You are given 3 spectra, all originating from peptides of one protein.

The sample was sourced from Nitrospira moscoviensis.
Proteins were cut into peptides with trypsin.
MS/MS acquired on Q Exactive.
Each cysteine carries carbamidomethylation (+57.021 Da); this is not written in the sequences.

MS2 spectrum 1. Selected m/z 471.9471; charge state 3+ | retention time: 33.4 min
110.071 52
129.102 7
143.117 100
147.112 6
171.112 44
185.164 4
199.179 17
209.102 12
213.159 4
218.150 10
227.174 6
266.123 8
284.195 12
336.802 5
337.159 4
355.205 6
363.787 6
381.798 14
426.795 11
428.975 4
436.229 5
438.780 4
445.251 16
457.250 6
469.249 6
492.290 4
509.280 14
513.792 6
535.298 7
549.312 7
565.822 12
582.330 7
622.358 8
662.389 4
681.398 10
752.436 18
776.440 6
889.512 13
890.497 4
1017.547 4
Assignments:
  147.112 y1
  218.150 y2
  355.205 y3
  469.249 y4
  582.330 y5
  681.398 y6
  752.436 y7
  445.251 y8(2+)
  1017.547 y10
  509.280 y10(2+)
  565.822 y11(2+)
  622.358 y12(2+)
  171.112 b2
  284.195 b3
  662.389 b7
  129.102 y1-18
  143.117 a2
  185.164 int(VL-28)
  199.179 int(LL-28)
  209.102 int(AH)
  213.159 int(VL)
  227.174 int(LL)
  266.123 int(GAH)
  337.159 int(GAHA)
  436.229 int(LNHA)
  110.071 H immonium
Likeliest peptide: AVLLGAHAVLNHAK
Assignment confidence: secure

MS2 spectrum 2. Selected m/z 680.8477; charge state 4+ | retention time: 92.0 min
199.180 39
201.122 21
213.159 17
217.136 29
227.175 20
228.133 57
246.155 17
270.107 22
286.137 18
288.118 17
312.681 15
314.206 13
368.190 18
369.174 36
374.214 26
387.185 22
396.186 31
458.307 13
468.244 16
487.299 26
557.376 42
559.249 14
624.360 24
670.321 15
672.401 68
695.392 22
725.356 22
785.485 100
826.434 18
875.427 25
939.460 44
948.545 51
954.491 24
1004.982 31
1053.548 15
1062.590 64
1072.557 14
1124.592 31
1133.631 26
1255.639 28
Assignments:
  246.155 y2
  374.214 y4
  487.299 y5
  624.360 y6
  312.681 y6(2+)
  695.392 y7
  826.434 y8
  954.491 y9
  1053.548 y10
  1124.592 y11
  1255.639 y12
  725.356 y14(2+)
  875.427 y18(2+)
  939.460 y20(2+)
  1004.982 y21(2+)
  670.321 y21(3+)
  286.137 b3
  387.185 b4
  369.174 b4-18
  468.244 b5-18
  199.180 int(LI-28)
  201.122 int(TV)
  213.159 int(VL)
  227.175 int(LI)
  228.133 int(VQ)
  270.107 int(GET-18)
  288.118 int(GET)
  314.206 int(TVL)
Likeliest peptide: VGETVLIMGAGSGVGHMAVQMAHLAGAR
Assignment confidence: secure

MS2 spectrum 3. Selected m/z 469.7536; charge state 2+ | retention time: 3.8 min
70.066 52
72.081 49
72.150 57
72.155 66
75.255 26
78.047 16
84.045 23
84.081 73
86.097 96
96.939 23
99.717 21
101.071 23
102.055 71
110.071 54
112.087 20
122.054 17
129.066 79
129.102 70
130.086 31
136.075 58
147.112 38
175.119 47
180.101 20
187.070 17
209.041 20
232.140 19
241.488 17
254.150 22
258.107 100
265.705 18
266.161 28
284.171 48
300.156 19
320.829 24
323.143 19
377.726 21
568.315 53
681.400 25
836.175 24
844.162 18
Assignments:
  147.112 y1
  284.171 y2
  568.315 y5
  681.400 y6
  129.066 b2
  258.107 b3
  129.102 y1-18
  130.086 y1-17
  266.161 y2-18
  101.071 a2
  300.156 int(GEL)
  323.143 int(GQH)
  72.081 V immonium
  84.045 E-18 immonium
  84.081 K-17 immonium
  86.097 L/I immonium
  102.055 E immonium
  110.071 H immonium
Likeliest peptide: AGELVGQHK
Assignment confidence: secure

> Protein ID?
Putative NAD-dependent alcohol dehydrogenase (NITMOv2_1733, A0A0K2GB28).

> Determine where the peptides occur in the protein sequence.
VGETVLIMGAGSGVGHMAVQMAHLAGAR (166-193), AVLLGAHAVLNHAK (207-220), AGELVGQHK (300-308).

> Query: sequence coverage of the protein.
51 of 342 residues, which is 15%.